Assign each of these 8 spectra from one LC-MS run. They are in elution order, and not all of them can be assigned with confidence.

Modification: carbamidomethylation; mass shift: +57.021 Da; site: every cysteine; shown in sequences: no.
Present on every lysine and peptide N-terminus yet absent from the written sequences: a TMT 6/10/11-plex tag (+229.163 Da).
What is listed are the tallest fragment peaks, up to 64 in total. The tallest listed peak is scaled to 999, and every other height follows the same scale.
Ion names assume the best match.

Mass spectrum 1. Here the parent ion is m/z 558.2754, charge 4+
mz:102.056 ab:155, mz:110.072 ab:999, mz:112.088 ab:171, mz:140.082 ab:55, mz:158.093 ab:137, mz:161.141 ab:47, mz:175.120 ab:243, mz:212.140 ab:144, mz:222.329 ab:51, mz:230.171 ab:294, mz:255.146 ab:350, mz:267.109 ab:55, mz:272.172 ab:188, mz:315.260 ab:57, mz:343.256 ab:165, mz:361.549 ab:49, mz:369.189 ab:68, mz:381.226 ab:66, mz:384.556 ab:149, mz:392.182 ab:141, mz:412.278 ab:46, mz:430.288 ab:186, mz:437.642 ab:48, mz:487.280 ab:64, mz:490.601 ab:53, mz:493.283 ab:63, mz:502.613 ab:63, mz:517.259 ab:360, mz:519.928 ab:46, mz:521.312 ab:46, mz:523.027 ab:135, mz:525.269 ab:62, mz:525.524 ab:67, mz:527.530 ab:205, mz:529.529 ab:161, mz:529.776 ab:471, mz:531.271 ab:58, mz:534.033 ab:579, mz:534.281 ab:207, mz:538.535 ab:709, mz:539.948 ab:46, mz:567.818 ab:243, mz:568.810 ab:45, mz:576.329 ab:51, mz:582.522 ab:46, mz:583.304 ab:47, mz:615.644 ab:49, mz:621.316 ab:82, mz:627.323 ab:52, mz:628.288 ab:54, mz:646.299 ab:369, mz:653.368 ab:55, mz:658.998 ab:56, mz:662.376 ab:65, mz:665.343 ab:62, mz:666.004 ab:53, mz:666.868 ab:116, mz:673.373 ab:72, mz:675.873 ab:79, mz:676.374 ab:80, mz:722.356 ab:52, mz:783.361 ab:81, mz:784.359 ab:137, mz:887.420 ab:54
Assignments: 102.056 (immonium E), 110.072 (immonium H), 112.088 (immonium R-NH3), 158.093 (y1-NH3), 175.120 (y1), 230.171 (intact tag), 255.146 (y2-NH3), 272.172 (y2), 315.260 (a1), 343.256 (b1), 361.549 (b7³⁺), 369.189 (y3-NH3), 392.182 (y6²⁺), 412.278 (b2-H2O), 430.288 (b2), 517.259 (y4), 576.329 (b8-H3PO4²⁺), 628.288 (y5-H2O), 646.299 (y5), 673.373 (b4), 783.361 (y6)
Match: ISENPRRS(ph)PTHEMNPR (90%); else ISENPRRSPT(ph)HEMNPR (5%)
The site of the modification is ambiguous.
Modified residues: phosphorylation on S8; Matched intensity: 46%; From protein: Opalin (Opalin, Q7M750); Residues: 83-98; Species: Mus musculus; Neutral mass: 2229.072 Da; Order not shown by the fragments: E3-N4, P5-R7, S8-T10, M13-N14

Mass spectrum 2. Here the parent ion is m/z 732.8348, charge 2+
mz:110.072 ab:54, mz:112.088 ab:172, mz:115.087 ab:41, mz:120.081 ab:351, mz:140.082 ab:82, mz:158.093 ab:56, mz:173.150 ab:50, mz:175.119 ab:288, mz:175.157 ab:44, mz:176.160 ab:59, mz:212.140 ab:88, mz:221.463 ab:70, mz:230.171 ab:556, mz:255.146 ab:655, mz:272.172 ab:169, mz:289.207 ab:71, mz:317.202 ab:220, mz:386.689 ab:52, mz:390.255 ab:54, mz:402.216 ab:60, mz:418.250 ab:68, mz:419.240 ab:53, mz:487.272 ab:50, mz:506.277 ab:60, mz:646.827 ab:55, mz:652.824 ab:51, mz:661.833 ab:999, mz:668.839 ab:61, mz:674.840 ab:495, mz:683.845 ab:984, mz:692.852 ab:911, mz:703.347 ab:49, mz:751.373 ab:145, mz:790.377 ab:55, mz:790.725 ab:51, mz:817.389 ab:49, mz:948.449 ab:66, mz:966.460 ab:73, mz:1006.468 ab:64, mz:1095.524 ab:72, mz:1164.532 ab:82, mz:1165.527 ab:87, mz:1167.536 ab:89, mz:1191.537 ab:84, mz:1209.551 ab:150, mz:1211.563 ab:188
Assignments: 112.088 (immonium R-NH3), 120.081 (immonium F), 158.093 (y1-NH3), 175.119 (y1), 230.171 (intact tag), 255.146 (y2-NH3), 272.172 (y2), 289.207 (a1), 317.202 (b1), 390.255 (a2), 402.216 (y3-NH3), 418.250 (b2), 419.240 (y3), 487.272 (b3-H3PO4), 506.277 (y4), 683.845 (parent-H3PO4²⁺), 703.347 (b5-H3PO4), 751.373 (y7), 790.377 (b6-H3PO4), 948.449 (b8-H3PO4), 1095.524 (b9-H3PO4)
Match: STS(ph)ESSASFPR (95%)
Modified residues: phosphorylation on S3; Matched intensity: 51%; From protein: KICSTOR complex protein SZT2 (Szt2, A2A9C3); Residues: 1639-1649; Species: Mus musculus; Neutral mass: 1463.655 Da; Order not shown by the fragments: S3-E4, S5-A7

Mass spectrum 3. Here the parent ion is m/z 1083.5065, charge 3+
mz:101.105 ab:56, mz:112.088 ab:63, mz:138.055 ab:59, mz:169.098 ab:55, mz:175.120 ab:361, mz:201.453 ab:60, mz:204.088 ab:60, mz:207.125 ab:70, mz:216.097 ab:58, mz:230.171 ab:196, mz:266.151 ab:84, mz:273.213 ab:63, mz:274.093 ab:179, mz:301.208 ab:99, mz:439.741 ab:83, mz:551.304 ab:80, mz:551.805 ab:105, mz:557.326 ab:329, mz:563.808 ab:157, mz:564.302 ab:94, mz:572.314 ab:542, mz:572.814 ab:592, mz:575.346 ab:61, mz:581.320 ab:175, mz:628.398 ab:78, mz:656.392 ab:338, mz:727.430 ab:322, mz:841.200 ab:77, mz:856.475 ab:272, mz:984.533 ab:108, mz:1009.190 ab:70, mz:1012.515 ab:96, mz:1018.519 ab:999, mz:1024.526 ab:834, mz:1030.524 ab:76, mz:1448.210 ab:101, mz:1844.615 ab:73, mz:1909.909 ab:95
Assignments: 112.088 (immonium R-NH3), 175.120 (y1), 230.171 (intact tag), 266.151 (internal PPA), 273.213 (a1), 301.208 (b1), 439.741 (y7-H3PO4²⁺), 557.326 (b3), 572.314 (y10-H3PO4²⁺), 572.814 (y10-H3PO4²⁺+i), 575.346 (y4), 628.398 (a4), 656.392 (b4), 727.430 (b5), 856.475 (b6), 984.533 (b7), 1909.909 (b16-H3PO4)
Match: AQQVAEQQSQQEQGGT(ph)PPAPHS(ph)PFRR (55%); else AQQVAEQQS(ph)QQEQGGTPPAPHS(ph)PFRR (30%); else AQQVAEQQS(ph)QQEQGGT(ph)PPAPHSPFRR (5%)
The site of the modification is ambiguous.
From protein: Rho GTPase-activating protein 33 (Arhgap33, Q80YF9); Residues: 928-953; Species: Mus musculus; Neutral mass: 3247.498 Da

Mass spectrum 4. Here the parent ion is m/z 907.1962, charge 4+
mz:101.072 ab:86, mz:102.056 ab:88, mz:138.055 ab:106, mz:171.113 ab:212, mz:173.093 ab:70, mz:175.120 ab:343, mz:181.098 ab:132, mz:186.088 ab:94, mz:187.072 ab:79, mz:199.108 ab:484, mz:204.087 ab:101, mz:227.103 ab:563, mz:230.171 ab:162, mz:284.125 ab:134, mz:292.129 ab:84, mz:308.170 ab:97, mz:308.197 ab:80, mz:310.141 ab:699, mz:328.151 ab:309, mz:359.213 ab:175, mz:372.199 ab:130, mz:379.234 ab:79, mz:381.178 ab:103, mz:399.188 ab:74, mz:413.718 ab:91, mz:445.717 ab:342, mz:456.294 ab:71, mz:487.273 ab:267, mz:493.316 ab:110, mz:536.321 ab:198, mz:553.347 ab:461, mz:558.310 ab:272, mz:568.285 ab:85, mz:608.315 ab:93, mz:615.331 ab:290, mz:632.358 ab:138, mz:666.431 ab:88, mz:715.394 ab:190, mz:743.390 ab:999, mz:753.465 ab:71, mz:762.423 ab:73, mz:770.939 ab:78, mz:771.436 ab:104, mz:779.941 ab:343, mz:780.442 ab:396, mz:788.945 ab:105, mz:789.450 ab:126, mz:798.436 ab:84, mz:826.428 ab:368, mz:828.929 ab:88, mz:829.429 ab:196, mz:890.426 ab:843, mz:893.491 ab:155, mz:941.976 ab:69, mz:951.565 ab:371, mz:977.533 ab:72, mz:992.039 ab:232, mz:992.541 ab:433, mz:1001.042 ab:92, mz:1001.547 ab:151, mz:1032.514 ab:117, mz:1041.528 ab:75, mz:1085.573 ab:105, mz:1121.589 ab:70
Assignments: 101.072 (immonium Q), 102.056 (immonium E), 171.113 (internal PT-CO), 173.093 (internal TA), 175.120 (y1), 181.098 (internal PT-H2O), 186.088 (internal GQ), 187.072 (internal GE), 199.108 (internal PT), 227.103 (internal PE), 230.171 (intact tag), 284.125 (internal GEP), 308.197 (internal LPP), 310.141 (internal PET-H2O), 328.151 (internal PET), 359.213 (b1), 379.234 (internal PPLA), 399.188 (internal PETA), 456.294 (y4), 487.273 (b2), 536.321 (y5-NH3), 553.347 (y5), 558.310 (b3), 615.331 (b4), 666.431 (y6), 715.394 (a5), 743.390 (b5), 753.465 (y7), 779.941 (y15-H3PO4²⁺), 780.442 (y15-H3PO4²⁺+i), 826.428 (b6-CH4SO), 828.929 (y15²⁺), 890.426 (b6), 941.976 (y17²⁺), 951.565 (y9), 992.039 (y19-H3PO4²⁺), 992.541 (y19-H3PO4²⁺+i), 1032.514 (y19-NH3²⁺)
Match: EQAGQM(ox)PETAAGEPTPEPPRTSS(ph)PTSLPPLAR (70%); else EQAGQM(ox)PETAAGEPTPEPPRTS(ph)SPTSLPPLAR (10%); else EQAGQM(ox)PETAAGEPTPEPPRT(ph)SSPTSLPPLAR (5%)
The site of the modification is ambiguous.
From protein: Eukaryotic translation initiation factor 4 gamma 3 (Eif4g3, Q80XI3); Residues: 245-276; Species: Mus musculus; Neutral mass: 3624.756 Da

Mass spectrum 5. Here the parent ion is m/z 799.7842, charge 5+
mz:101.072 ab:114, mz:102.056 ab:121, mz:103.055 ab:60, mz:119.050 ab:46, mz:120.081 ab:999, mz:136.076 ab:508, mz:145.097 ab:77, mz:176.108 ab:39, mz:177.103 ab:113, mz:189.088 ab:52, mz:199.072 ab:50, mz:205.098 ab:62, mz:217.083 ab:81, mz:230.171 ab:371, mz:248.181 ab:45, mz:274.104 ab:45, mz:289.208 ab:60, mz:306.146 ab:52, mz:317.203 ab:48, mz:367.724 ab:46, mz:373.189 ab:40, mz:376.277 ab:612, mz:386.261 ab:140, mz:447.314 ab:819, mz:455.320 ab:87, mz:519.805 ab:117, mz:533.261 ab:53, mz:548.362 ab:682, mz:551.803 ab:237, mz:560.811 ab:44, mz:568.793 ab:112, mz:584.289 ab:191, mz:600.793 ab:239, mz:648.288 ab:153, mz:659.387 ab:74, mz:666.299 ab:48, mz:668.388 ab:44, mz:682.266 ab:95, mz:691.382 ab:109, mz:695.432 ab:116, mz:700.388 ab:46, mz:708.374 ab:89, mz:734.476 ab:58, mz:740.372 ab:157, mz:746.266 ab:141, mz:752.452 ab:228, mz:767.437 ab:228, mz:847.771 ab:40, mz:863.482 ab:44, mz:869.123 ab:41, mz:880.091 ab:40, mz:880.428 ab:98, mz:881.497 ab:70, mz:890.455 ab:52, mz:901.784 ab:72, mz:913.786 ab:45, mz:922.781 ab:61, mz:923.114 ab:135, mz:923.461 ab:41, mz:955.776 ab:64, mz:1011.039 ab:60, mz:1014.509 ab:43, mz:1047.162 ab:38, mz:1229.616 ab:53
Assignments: 101.072 (immonium Q), 102.056 (immonium E), 120.081 (immonium F), 136.076 (immonium Y), 177.103 (internal GF-CO), 189.088 (internal ES-CO), 199.072 (internal ES-H2O), 205.098 (internal GF), 217.083 (internal ES), 230.171 (intact tag), 274.104 (internal SEG), 289.208 (a1), 306.146 (internal GFT), 317.203 (b1), 367.724 (y5-H2O²⁺), 373.189 (internal PFQ), 376.277 (y1), 447.314 (y2), 455.320 (internal PK), 533.261 (b3-H3PO4), 548.362 (y3), 551.803 (b6-H3PO4²⁺), 600.793 (b6²⁺), 648.288 (b4-H3PO4), 682.266 (b4-CH4SO), 695.432 (y4), 740.372 (b9-H3PO4²⁺), 746.266 (b4), 752.452 (y5), 863.482 (y6-H2O), 881.497 (y6)
Match: SM(ox)S(ph)DPKPLS(ph)PTADESSRAPFQYSEGFTAK (60%); else SM(ox)S(ph)DPKPLSPTADES(ph)SRAPFQYSEGFTAK (5%); else SM(ox)S(ph)DPKPLSPTADESS(ph)RAPFQYSEGFTAK (5%)
The site of the modification is ambiguous.
Neutral mass: 3993.885 Da

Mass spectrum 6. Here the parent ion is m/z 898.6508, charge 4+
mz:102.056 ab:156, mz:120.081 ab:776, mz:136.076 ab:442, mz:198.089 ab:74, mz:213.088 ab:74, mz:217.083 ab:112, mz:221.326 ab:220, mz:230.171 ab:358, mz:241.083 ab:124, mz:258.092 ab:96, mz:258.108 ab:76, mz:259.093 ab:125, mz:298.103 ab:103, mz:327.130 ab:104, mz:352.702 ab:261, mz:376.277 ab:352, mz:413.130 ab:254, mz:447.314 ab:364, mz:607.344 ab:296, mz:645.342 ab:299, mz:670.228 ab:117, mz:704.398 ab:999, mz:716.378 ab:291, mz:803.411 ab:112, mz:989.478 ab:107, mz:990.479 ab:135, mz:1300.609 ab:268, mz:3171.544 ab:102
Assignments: 102.056 (immonium E), 120.081 (immonium F), 136.076 (immonium Y), 217.083 (internal SE), 230.171 (intact tag), 241.083 (internal EE-H2O), 258.092 (internal PC), 258.108 (internal QE), 259.093 (internal EE), 352.702 (y4²⁺), 376.277 (y1), 447.314 (y2), 607.344 (y3), 645.342 (b4), 704.398 (y4), 716.378 (b5), 803.411 (b6), 989.478 (b8)
Match: EGTQASEGYFSQSQEEEFAQS(ph)EEPCAK (30%); else EGTQASEGY(ph)FSQSQEEEFAQSEEPCAK (20%); else EGTQASEGYFS(ph)QSQEEEFAQSEEPCAK (20%); else EGTQASEGYFSQS(ph)QEEEFAQSEEPCAK (15%)
The site of the modification is ambiguous.
From protein: Drebrin (Dbn1, Q9QXS6); Residues: 646-672; Species: Mus musculus; Neutral mass: 3590.574 Da

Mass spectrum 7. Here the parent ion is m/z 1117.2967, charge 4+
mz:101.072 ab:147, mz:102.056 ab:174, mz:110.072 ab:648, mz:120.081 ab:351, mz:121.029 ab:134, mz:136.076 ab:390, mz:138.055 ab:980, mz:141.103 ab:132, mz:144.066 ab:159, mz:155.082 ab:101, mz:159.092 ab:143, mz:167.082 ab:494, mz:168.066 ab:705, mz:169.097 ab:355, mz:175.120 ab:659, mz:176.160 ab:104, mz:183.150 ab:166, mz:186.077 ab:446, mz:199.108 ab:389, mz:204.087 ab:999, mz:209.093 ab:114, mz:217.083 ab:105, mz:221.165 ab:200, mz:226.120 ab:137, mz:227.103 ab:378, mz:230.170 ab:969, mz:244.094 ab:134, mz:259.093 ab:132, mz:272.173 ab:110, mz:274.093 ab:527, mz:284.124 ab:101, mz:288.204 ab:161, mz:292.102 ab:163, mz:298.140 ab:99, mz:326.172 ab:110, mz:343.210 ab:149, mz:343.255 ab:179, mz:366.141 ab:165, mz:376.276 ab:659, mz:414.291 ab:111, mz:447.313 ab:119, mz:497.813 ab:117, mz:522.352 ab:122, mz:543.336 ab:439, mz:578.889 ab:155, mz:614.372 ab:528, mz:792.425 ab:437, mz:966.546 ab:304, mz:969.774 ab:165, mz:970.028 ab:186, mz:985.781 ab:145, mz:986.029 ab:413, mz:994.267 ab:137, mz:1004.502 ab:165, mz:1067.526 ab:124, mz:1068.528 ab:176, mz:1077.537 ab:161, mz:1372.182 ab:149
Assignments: 101.072 (immonium Q), 102.056 (immonium E), 120.081 (immonium F), 175.120 (y1), 230.170 (intact tag), 288.204 (y2), 298.140 (internal EAP), 343.255 (b1), 414.291 (b2), 543.336 (b3), 614.372 (b4), 792.425 (y6), 966.546 (b8), 1004.502 (y8)
Match: LAEAPSPAPT(ph)PSPTPLEDFGLQTSASPGRLS(ph)PDFVEELR (10%); else LAEAPSPAPTPS(ph)PTPLEDFGLQTSASPGRLS(ph)PDFVEELR (5%); else LAEAPSPAPT(ph)PS(ph)PTPLEDFGLQTSASPGRLSPDFVEELR (5%); else LAEAPSPAPTPSPTPLEDFGLQTSAS(ph)PGRLS(ph)PDFVEELR (5%)
The site of the modification is ambiguous.
Neutral mass: 4465.158 Da

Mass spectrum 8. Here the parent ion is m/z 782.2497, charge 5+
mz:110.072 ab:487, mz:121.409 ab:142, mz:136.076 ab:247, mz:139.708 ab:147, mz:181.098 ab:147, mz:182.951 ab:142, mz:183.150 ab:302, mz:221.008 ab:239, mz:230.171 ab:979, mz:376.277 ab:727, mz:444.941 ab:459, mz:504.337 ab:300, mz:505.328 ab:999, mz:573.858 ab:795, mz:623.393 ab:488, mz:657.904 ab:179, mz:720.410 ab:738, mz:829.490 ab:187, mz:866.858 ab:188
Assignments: 110.072 (immonium H), 230.171 (intact tag), 376.277 (y1), 504.337 (y2), 505.328 (b5²⁺), 573.858 (b6²⁺), 623.393 (b7²⁺), 657.904 (b8-H3PO4²⁺), 720.410 (y4)
Match: KPLPDHVS(ph)IVEPKDEILPTTPISEQK (45%); else KPLPDHVSIVEPKDEILPTT(ph)PISEQK (30%); else KPLPDHVSIVEPKDEILPT(ph)TPISEQK (10%)
The site of the modification is ambiguous.
From protein: Small ribosomal subunit protein uS3 (Rps3, P62908); Residues: 202-227; Species: Mus musculus; Neutral mass: 3906.212 Da

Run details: The analysed material came from Mus musculus. The sample: method: TMT labelled, phosphopeptide enrichment, LC-MS/MS. The proteins were cleaved with trypsin. Tandem mass spectra were obtained by HCD.